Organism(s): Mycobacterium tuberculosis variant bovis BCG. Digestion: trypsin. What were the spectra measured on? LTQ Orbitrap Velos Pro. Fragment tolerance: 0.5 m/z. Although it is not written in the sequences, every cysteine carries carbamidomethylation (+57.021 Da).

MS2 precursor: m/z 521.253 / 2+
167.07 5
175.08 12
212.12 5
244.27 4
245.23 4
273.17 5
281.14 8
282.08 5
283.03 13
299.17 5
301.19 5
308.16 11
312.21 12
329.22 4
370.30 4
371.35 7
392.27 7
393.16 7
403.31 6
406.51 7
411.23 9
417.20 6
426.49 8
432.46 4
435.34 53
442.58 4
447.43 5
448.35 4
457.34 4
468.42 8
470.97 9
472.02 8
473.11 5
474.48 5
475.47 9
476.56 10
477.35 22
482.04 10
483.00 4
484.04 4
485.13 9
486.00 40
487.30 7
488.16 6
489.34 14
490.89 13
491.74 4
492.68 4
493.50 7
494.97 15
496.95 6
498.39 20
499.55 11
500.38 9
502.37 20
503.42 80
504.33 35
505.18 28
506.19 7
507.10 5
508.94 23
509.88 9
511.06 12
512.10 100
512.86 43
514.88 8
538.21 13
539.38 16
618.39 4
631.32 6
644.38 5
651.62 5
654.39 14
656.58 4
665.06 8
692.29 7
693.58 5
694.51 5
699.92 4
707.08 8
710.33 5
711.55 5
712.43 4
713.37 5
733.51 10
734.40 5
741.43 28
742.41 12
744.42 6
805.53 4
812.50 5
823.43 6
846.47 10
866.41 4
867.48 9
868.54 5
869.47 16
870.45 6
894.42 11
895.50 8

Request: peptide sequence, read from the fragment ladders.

From precursor m/z 521.253 and charge 2+, the neutral mass comes to 1040.491 Da.

Beginning at water plus a proton (19.018), read the y ions from the C-terminus:
y1 175.08: +156.06 = R
y2 312.21: +137.13 = H
y3 411.23: +99.02 = V
y4 539.38: +128.15 = K/Q
y5 654.39: +115.01 = D
y6 741.43: +87.04 = S
y7 812.50: +71.07 = A
y8 869.47: +56.97 = G
Whole peptide (MH+) minus the last y ion: 172.03 = a gap that fits A + T, or D + G (order open)

The b series goes from the N-terminus, and its starting value is a proton (1.007):
b 301.19: +300.18 = a gap that fits H + Y, or N + W (order open)
b 503.42: +202.23 = a gap that fits A + M, or D + S, or T + T (order open)
b 631.32: +127.90 = K/Q
b 867.48: +236.16 = a gap that fits H + V (order open)
MH+ minus water minus the last b ion: 156.01 = R

These singly charged ions give only part of the sequence: {172.03}GASD(K/Q)VHR.

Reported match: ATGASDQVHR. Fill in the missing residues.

AT weighs 172.085, for the gap of 172.03.
Its calculated mass is 1040.500 Da, and the precursor gives 1040.491.

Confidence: good, 90%
Fragment assignments:
| m/z | ion |
|---|---|
| 512.10 | precursor-H2O^2+ |
| 503.42 | b6 |
| 435.34 | y8^2+ |
| 486.00 | y9^2+ |
| 504.33 | b6 M+1 |
| 741.43 | y6 |
| 539.38 | y4 |
| 869.47 | y8 |
| 654.39 | y5 |
| 175.08 | y1 |
| 742.41 | y6 M+1 |
| 312.21 | y2 |
| 867.48 | b9 |
| 411.23 | y3 |
| 631.32 | b7 |
| 870.45 | y8 M+1 |
| 301.19 | b4 |
| 273.17 | a4 |
| 868.54 | b9 M+1 |
| 212.12 | b3-H2O |
| 812.50 | y7 |
| 713.37 | b8-NH3 |
| 370.30 | b5-H2O |